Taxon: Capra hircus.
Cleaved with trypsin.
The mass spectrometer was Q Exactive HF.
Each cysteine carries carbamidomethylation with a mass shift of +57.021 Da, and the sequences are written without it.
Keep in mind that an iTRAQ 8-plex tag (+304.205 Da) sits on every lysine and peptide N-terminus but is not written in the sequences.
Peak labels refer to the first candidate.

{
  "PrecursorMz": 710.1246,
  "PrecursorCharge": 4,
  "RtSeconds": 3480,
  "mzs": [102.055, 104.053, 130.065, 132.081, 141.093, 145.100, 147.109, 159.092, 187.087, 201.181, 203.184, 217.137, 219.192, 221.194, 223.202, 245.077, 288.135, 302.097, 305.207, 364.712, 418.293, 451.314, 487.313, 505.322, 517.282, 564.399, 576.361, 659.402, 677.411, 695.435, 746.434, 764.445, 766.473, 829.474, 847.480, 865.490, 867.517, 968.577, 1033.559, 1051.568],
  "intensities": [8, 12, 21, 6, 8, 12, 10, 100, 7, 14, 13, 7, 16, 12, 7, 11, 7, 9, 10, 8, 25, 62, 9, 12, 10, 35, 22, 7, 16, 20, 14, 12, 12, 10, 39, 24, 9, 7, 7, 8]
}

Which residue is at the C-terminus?
Lysine, K.

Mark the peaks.
102.055  imm. E
104.053  imm. M
159.092  imm. W
245.077  int. ED
302.097  int. DEG
418.293  b1
451.314  y1
487.313  b2-18
505.322  b2
564.399  y2
576.361  b3
659.402  b4-18
677.411  b4
695.435  y3
746.434  b5-18
764.445  b5
766.473  y4
847.480  b6-18
865.490  b6
867.517  y5
968.577  y6
1033.559  b7-18
1051.568  b7

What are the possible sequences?
  LSATSTWLEDEGFGATTAMLK (0.99)

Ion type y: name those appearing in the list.
y1, y2, y3, y4, y5 and y6.